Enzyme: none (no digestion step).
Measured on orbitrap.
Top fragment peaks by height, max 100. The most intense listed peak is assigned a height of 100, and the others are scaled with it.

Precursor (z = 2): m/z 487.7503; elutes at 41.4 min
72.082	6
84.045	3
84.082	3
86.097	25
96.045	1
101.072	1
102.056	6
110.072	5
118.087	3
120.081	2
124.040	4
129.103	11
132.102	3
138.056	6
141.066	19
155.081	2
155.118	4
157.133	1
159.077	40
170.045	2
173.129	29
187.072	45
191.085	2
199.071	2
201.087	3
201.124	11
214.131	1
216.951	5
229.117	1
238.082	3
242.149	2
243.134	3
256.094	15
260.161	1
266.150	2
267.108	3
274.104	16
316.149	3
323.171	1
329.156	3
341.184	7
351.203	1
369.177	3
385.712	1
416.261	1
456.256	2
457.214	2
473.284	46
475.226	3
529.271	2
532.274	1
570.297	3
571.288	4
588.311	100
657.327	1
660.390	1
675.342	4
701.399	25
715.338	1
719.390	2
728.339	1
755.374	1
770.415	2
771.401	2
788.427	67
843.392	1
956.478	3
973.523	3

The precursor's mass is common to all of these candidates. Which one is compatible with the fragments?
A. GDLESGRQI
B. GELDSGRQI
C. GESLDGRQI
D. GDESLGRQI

Option C.

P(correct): 99%
Fragment matches: 588.311: y5, 788.427: y7, 473.284: y4, 187.072: b2, 159.077: a2, 173.129: internal SL-CO, 701.399: y6, 86.097: imm. L/I, 274.104: b3, 256.094: b3-H2O, 201.124: internal SL, 102.056: imm. E, 571.288: y5-NH3, 84.045: imm. E-H2O, 132.102: y1, 316.149: internal SLD, 329.156: internal DGR, 369.177: b4-H2O, 570.297: y5-H2O, 243.134: y2-NH3, 457.214: internal DGRQ, 242.149: y2-H2O, 456.256: y4-NH3, 770.415: y7-H2O, 771.401: y7-NH3, 843.392: b8, 260.161: y2, 101.072: imm. Q, 351.203: y6++, 416.261: y3, 715.338: b7, 385.712: y7-H2O++, 214.131: internal GR, 229.117: internal LD